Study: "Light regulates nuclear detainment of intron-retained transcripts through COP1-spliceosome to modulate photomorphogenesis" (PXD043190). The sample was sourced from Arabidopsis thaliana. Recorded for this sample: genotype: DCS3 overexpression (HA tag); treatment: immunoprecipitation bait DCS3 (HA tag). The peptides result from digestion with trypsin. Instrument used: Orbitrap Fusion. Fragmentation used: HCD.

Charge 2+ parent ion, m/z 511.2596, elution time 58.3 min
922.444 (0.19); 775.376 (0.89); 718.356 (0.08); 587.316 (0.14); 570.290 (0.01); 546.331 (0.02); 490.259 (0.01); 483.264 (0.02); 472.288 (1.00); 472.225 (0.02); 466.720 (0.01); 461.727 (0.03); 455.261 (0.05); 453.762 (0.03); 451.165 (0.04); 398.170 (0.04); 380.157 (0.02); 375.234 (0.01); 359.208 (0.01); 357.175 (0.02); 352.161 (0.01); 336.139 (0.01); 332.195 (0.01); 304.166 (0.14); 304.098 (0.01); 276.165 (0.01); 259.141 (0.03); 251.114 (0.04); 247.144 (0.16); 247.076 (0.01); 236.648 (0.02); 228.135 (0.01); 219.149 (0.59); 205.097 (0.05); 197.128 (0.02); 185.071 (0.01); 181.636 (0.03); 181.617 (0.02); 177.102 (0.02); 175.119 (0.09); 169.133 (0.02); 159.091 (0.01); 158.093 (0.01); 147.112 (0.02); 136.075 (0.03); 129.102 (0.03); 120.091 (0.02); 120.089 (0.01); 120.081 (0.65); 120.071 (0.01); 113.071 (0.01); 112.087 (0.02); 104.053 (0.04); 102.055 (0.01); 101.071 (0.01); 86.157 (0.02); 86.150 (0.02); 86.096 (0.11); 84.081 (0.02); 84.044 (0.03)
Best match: VFGMDPVTR (99%)
Molecular formula: C45H72N12O13S | Calculated monoisotopic mass: 1020.5063 Da | Precursor error: -1.6 ppm | Share of listed intensity explained: 87% | Bond coverage: 8 of 8 | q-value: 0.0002 | Measured neutral mass: 1020.505 Da | Stretches of unproven order: none
Peak identities: y4 = 472.288, y7 = 775.376, imm(F) = 120.081, a2 = 219.149, y8 = 922.444, b2 = 247.144, b3 = 304.166, y5 = 587.316, y1 = 175.119, y6 = 718.356, internal FG = 205.097, y4-NH3 = 455.261, imm(M) = 104.053, internal FGMD = 451.165, y8++ = 461.727, y2-NH3 = 259.141, internal PV = 197.128, internal PV-CO = 169.133, y4++ = 236.648, internal FG-CO = 177.102, imm(R-NH3) = 112.087, internal MD = 247.076, y2 = 276.165, internal GMD = 304.098, y1-NH3 = 158.093, internal FGM = 336.139, y5-NH3 = 570.290, y3 = 375.234, y4-NH3++ = 228.135